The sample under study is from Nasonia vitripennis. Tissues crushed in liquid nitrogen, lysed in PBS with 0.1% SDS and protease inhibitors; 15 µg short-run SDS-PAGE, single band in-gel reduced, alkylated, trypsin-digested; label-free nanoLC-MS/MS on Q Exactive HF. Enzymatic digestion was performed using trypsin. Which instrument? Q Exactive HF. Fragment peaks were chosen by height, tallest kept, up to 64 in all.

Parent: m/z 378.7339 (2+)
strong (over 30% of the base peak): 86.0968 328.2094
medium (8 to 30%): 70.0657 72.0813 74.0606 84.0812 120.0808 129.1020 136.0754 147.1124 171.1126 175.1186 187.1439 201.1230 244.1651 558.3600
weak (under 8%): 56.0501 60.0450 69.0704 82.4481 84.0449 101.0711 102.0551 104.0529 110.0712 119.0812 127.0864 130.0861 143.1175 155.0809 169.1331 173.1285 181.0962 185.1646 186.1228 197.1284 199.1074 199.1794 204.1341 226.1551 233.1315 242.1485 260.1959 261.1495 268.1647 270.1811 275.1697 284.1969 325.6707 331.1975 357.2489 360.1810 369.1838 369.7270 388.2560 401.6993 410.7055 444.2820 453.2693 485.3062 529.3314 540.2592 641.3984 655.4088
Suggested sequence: TPGLLAGK (almost certain)
Precursor error: -1.2 ppm
Matched intensity: 57%
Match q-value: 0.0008
Stretches of unproven order: G3-L4
Interpreted peaks: y1 +K at 147.1124 | y2 +G at 204.1341 | y3 +A at 275.1697 | y4 +L at 388.2560 | y6 +GL at 558.3600 | y7 +P at 655.4088 | y7++ at 328.2094 | b2 +TP at 199.1074 | y1-H2O at 129.1020 | y1-NH3 at 130.0861 | y2-H2O at 186.1228 | b2-H2O at 181.0962 | a1 at 74.0606 | a2 at 171.1126 | precursor-H2O++ at 369.7270 | int. PG-CO at 127.0864 | int. PG at 155.0809 | int. LAG at 242.1485 | int. PGL at 268.1647 | int. GLL at 284.1969 | Imm-P at 70.0657 | Imm-K-NH3 at 84.0812 | Imm-L/I at 86.0968